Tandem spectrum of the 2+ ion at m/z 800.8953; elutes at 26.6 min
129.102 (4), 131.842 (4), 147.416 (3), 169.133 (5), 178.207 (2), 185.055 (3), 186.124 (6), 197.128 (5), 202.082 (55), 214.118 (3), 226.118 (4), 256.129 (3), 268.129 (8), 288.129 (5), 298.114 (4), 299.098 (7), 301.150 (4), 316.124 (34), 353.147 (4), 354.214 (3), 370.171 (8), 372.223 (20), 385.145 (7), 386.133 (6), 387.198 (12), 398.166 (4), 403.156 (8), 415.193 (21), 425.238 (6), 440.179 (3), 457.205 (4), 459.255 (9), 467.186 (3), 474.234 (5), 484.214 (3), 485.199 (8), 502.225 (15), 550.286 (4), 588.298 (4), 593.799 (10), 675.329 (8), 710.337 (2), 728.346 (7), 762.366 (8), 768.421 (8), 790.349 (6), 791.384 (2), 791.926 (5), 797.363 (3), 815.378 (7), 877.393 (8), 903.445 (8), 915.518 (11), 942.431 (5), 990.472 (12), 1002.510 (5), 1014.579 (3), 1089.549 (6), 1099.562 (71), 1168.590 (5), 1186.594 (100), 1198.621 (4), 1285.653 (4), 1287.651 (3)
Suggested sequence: NSNVPVLDSSESPQK
Estimated confidence: very strong
Lower-ranked matches: none
Modified residues: none
Intensity explained: 61%
Cleavages seen: 11 of 14
Peak assignments: 129.102: y1-H2O+ | 169.133: internal VP-CO | 185.055: b2-NH3+ | 186.124: internal NV-CO | 197.128: internal VP | 202.082: b2+ | 214.118: internal NV | 226.118: internal PQ | 288.129: a3+ | 298.114: b3-H2O+ | 299.098: b3-NH3+ | 301.150: internal SNV | 316.124: b3+ | 354.214: y3-H2O+ | 372.223: y3+ | 387.198: a4+ | 398.166: b4-NH3+ | 415.193: b4+ | 425.238: internal PVLD | 459.255: y4+ | 588.298: y5+ | 593.799: y11++ | 675.329: y6+ | 762.366: y7+ | 877.393: y8+ | 990.472: y9+ | 1089.549: y10+ | 1168.590: y11-H2O+ | 1186.594: y11+ | 1285.653: y12+

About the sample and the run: Fragmentation by HCD; spectra measured on Orbitrap Fusion ETD. Material: synthetic peptides.